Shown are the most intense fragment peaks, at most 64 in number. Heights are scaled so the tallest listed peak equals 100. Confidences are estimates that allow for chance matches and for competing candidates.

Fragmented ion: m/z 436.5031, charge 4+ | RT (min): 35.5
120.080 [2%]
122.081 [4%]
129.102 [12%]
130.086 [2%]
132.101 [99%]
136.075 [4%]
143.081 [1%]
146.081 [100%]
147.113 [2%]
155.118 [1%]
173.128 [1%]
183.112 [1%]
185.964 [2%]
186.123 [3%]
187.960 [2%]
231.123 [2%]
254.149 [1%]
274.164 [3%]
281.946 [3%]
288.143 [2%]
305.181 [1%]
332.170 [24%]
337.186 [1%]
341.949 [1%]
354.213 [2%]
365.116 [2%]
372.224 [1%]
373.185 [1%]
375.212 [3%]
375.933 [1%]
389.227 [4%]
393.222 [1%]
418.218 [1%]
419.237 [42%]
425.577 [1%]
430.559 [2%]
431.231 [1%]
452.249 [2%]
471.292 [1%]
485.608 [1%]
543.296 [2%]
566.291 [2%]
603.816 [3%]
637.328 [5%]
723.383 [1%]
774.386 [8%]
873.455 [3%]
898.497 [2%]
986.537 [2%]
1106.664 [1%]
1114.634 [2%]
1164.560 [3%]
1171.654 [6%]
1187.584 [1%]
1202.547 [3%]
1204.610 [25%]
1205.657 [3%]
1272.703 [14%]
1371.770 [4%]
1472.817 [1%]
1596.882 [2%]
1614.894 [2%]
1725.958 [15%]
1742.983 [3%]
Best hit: KAATVTGKLVHANFGTK
Reliability: 90%
Monoisotopic mass: 1741.9839 Da
Explained intensity: 18%
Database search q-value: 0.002
Ions assigned: 120.08 [immonium F], 129.10 [y1-H2O], 130.09 [y1-NH3], 147.11 [y1], 183.11 [b2-NH3], 254.15 [b3-NH3], 305.18 [y3], 354.21 [b4-H2O], 372.22 [b4], 452.25 [y4], 471.29 [b5], 566.29 [y5], 637.33 [y6], 774.39 [y7], 873.46 [y8], 986.54 [y9], 1106.66 [b11], 1114.63 [y10], 1171.65 [y11], 1272.70 [y12], 1371.77 [y13], 1472.82 [y14], 1596.88 [b16], 1614.89 [y16], 1742.98 [p]

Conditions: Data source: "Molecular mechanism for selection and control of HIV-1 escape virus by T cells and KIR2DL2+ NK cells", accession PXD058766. The study covers Homo sapiens and Human immunodeficiency virus 1. The sample: strain: CD4.221-C*12:02; material: B lymphoblastoid cells; treatment: HIV-1 NL4-3 infection; genotype: virus wild type; time: 3 days post infection; extract: HLA class I peptides (W6/32 immunoprecipitation); fraction: even fraction pool. The peptides under study were measured in the absence of a protease digestion step. Instrument | Q Exactive HF.